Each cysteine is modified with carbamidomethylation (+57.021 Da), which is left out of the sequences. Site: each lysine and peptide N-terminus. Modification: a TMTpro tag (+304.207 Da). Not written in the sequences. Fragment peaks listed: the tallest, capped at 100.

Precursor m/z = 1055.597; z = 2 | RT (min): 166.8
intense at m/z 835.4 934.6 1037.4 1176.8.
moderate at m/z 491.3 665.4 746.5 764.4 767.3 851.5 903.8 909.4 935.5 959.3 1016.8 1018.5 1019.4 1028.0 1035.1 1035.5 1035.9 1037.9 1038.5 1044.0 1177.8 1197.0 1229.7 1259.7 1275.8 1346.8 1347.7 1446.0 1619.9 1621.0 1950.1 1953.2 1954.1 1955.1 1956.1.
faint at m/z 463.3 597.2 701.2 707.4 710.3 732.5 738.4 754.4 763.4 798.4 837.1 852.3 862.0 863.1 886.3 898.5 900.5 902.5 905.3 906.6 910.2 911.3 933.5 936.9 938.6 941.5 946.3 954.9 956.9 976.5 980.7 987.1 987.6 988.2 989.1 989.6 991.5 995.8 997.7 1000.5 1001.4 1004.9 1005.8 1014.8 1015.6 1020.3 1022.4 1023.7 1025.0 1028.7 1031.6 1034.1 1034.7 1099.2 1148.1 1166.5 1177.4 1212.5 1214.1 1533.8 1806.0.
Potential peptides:
1. WSSVAVPLDLLVSTYR (0.99)
Modified residues: only the fixed ones; Theoretical neutral mass: 2109.1795 Da; Source protein: GRB2-associated and regulator of MAPK protein 1 (GAREM1, Q9H706); Measured neutral mass: 2109.179 Da; Residues the ladder does not order: L8-D9, L11-R16
Peaks accounted for: 738.4 -> y6 | 851.5 -> y7 | 1176.8 -> y10 | 1275.8 -> y11 | 1346.8 -> y12 | 1446.0 -> y13 | 1619.9 -> y15 | 491.3 -> b1 | 665.4 -> b3 | 764.4 -> b4 | 835.4 -> b5 | 934.6 -> b6 | 1031.6 -> b7 | 1259.7 -> b9 | 746.5 -> b4-H2O | 463.3 -> a1 | 906.6 -> a6 | 852.3 -> y7 iso1 | 935.5 -> b6 iso1 | 1347.7 -> y12 iso1 | 1621.0 -> y15 iso1

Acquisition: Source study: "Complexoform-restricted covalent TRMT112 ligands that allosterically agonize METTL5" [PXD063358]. Organism: Homo sapiens. Sample details: strain: Ramos; material: cells; extract: streptavidin enrichment of probe-labelled proteins (protein-directed ABPP); method: TMT multiplex, MS3, Orbitrap; multiplexed conditions: DMSO or competitors FWG-1A, FWG-1B, FWG-2A, FWG-2B (50 µM, 3 h) followed by alkyne probes FWG-3A, FWG-3B, FWG-4A, FWG-4B (10 µM, 1 h); fraction: 01. Digestion protease: trypsin. These are CID spectra. The fragment scans are low resolution (about ±0.5 m/z).